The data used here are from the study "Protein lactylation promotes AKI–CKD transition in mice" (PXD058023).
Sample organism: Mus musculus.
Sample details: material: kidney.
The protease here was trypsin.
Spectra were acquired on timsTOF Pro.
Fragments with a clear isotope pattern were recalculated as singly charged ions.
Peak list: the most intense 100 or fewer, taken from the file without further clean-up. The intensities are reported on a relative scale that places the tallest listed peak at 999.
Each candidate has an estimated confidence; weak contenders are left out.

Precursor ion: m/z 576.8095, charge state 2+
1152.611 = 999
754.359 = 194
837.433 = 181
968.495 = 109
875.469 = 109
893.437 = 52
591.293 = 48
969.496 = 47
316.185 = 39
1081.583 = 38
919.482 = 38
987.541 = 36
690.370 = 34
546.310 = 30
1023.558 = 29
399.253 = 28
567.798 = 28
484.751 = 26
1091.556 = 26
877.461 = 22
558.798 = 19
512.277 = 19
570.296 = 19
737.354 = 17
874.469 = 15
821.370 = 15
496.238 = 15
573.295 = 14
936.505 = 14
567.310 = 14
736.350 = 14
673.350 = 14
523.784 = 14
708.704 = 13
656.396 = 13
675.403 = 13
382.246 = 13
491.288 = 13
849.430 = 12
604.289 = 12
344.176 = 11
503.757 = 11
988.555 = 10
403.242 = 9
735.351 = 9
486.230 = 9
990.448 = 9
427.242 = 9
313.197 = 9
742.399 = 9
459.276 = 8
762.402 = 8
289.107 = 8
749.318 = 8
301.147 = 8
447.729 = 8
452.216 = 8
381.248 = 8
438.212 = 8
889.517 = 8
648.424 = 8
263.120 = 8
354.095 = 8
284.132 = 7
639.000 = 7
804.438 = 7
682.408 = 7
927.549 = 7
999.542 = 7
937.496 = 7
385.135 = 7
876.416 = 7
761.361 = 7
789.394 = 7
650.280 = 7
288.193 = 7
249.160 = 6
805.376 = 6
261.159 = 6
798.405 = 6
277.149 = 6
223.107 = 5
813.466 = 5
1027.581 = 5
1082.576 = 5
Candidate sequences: {"ALK[+86.0368]YLEDSK": "good"}
Theoretical neutral mass: 1151.6074 Da
Mass error: -2.6 ppm
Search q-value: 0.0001
Source protein: Trehalase (Treh, Q9JLT2)
Protein positions: 432-440
Order taken from the database: none
Peak identities: 1152.61 -> precursor; 754.36 -> y6; 968.50 -> y7; 591.29 -> y5; 969.50 -> y7 13C; 1081.58 -> y8; 919.48 -> b7; 399.25 -> b3; 567.80 -> precursor-H2O++; 484.75 -> y7++; 573.30 -> y5-H2O; 736.35 -> y6-H2O; 675.40 -> b5; 491.29 -> internal-LK[+86.0368]Y; 503.76 -> b8++; 381.25 -> b3-H2O; 804.44 -> b6